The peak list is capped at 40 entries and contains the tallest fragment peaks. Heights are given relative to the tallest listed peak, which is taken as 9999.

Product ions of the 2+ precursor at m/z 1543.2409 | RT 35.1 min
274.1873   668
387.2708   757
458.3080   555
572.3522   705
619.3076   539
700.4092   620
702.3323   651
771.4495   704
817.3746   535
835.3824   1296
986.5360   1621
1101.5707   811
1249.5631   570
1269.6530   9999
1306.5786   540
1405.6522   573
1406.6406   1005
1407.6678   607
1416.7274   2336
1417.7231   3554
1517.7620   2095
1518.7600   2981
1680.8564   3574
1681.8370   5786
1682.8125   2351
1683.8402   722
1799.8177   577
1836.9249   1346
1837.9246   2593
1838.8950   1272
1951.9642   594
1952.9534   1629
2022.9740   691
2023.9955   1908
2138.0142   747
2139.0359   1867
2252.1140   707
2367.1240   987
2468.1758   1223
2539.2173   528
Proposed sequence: IDFATATDLDADGVYTFPADSQAQNALVR (confidence 0.99)
PTMs: none
Theoretical neutral mass: 3084.4676 Da
Intensity explained: 60%
From protein: Lipoprotein (MXAN_7332, Q1CVX8)
Organism: Myxococcus xanthus
Neutral mass: 3084.467 Da
Order not shown by the fragments: I1-A6, T7-D8, P18-A19, S21-Q22, V28-R29
Peak identities: 1269.6530 = y12 | 1417.7231 = y13 isotope | 1518.7600 = y14 isotope | 1837.9246 = y17 isotope | 1416.7274 = y13 | 1517.7620 = y14 | 986.5360 = y9 | 1836.9249 = y17 | 835.3824 = b8 | 1101.5707 = y10 | 387.2708 = y3 | 2138.0142 = y20 | 572.3522 = y5 | 771.4495 = y7 | 2022.9740 = y19 | 274.1873 = y2 | 700.4092 = y6 | 1951.9642 = y18 | 1405.6522 = b14 | 1249.5631 = b12 | 458.3080 = y4 | 1306.5786 = b13 | 619.3076 = b6 | 817.3746 = b8-H2O

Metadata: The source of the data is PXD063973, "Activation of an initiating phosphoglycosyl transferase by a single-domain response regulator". Sample species: Myxococcus xanthus DK 1622. Experimental condition: strain: DK1622 background; material: cells. Peptides were produced with trypsin as the protease. Data were collected with HCD fragmentation on Orbitrap Exploris 480.